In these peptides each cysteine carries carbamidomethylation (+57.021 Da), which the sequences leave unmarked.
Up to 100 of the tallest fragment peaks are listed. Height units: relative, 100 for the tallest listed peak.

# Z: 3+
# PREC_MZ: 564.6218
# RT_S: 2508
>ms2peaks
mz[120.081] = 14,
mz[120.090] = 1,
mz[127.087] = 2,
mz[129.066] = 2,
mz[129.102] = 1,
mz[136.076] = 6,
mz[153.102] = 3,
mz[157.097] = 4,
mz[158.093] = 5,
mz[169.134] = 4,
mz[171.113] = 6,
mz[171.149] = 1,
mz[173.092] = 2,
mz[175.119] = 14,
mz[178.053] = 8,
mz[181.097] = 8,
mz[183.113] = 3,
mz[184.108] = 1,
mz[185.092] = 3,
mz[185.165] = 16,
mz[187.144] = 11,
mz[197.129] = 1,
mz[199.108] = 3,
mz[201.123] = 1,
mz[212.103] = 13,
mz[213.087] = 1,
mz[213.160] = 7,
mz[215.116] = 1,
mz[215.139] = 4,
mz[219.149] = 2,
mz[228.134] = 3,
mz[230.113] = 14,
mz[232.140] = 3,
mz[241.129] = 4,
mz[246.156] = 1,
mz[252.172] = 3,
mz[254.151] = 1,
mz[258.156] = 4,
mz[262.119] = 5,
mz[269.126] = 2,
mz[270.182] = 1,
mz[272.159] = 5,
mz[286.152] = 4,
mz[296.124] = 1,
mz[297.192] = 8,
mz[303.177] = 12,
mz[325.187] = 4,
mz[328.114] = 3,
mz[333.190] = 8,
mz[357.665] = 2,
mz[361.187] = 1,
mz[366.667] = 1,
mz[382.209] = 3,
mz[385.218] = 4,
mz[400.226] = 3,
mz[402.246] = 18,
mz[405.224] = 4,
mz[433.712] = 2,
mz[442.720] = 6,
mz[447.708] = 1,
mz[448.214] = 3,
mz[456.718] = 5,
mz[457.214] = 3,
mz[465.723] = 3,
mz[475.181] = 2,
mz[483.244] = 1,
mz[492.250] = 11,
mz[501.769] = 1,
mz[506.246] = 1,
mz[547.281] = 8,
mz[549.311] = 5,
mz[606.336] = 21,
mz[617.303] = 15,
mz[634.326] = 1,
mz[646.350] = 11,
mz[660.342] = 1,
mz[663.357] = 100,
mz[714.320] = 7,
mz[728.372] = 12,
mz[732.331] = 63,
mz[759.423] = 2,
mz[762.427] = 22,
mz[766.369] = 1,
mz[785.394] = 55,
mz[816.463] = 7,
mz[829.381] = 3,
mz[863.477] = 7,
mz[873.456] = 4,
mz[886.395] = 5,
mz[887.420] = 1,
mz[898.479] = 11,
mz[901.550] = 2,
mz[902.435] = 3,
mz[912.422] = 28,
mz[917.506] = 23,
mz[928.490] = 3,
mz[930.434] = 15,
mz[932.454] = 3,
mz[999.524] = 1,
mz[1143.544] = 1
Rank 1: TRFPDDPTVGGFVGAR 0.99
Calculated monoisotopic mass: 1690.8427 Da; Precursor error: +0.5 ppm; Share of listed intensity explained: 57%; Bonds covered: 13 of 15; Protein match: Coproporphyrinogen III oxidase (hemG, Q0RNY4); Position in protein: 132-147; Organism: Frankia alni; Precursor neutral mass: 1690.844 Da; Residues whose order the peaks leave open: T1-R2, P4-D5
Assignments: 175.12: y1 | 246.16: y2 | 303.18: y3 | 402.25: y4 | 549.31: y5 | 606.34: y6 | 663.36: y7 | 762.43: y8 | 863.48: y9 | 258.16: b2 | 405.22: b3 | 617.30: b5 | 732.33: b6 | 366.67: b6++ | 829.38: b7 | 930.43: b8 | 465.72: b8++ | 1143.54: b11 | 158.09: y1-NH3 | 286.15: y3-NH3 | 385.22: y4-NH3 | 241.13: b2-NH3 | 714.32: b6-H2O | 357.67: b6-H2O++ | 912.42: b8-H2O | 456.72: b8-H2O++ | 506.25: b9-H2O++ | 902.44: a8 | 129.07: int(GA) | 129.10: int(VG-CO) | 157.10: int(VG) | 171.11: int(PT-CO) | 181.10: int(PT-H2O) | 183.11: int(TV-H2O) | 185.09: int(PD-CO) | 199.11: int(PT) | 201.12: int(TV) | 213.09: int(PD) | 228.13: int(VGA) | 262.12: int(GGF) | 328.11: int(PDD) | 361.19: int(VGGF) | 475.18: int(FPDD) | 120.08: imm(F)
Probable co-eluting peptide: LVTGLVVDTGR (2+, m/z 565.33): 213.16: b2 | 232.14: y2 | 333.19: y3 | 448.21: y4 | 547.28: y5 | 646.35: y6 | 816.46: y8 | 917.51: y9

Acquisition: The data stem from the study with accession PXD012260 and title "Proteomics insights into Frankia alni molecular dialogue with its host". Species: Frankia alni ACN14a. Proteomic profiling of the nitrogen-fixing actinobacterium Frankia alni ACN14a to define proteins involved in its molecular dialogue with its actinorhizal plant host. Recorded for this sample: strain: ACN14a. The proteins underwent trypsin digestion. Instrument | Q Exactive.